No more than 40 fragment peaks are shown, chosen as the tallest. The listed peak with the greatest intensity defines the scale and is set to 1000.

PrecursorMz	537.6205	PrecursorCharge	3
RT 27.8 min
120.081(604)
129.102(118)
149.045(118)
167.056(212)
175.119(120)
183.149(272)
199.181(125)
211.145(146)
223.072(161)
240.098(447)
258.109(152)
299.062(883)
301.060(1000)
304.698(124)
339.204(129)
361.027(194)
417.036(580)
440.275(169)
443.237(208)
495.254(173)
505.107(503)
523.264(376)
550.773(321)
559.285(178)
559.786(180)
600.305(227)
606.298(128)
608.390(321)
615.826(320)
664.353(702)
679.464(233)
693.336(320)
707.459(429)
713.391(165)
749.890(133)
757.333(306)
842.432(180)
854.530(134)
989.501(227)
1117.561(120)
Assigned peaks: 120.081 = imm. F, 175.119 = y1, 199.181 = a2, 304.698 = b5 2+, 523.264 = y4, 559.285 = internal PQVFS, 606.298 = y5-CH4SO, 608.390 = b5, 679.464 = a6, 693.336 = y6-CH4SO, 707.459 = b6, 757.333 = y6, 854.530 = b7
What it could be:
1. ILRPQVFSM[Oxidation]SFNR [90%]
Modifications: oxidation on M9; Formula: C72H115N21O19S; Theoretical neutral mass: 1609.8399 Da; Error: -0.1 ppm; Observed mass: 1609.840 Da; Order not fixed by the main ion series: I1-Q5, S8-M9, S10-N12

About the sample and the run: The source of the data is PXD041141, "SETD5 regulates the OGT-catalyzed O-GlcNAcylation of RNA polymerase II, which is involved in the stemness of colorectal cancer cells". The analysed material came from Homo sapiens. Sample details: strain: HEK293T; material: cells, anti-FLAG immunoprecipitate (SETD5 gel band); genotype: Flag-SETD5 and OGT overexpression; treatment: Thiamet-G (OGA inhibitor); extract: anti-FLAG immunoprecipitation, in-gel tryptic digest. For digestion, trypsin was used. Tandem mass spectra were obtained on Orbitrap Fusion Lumos by means of HCD fragmentation.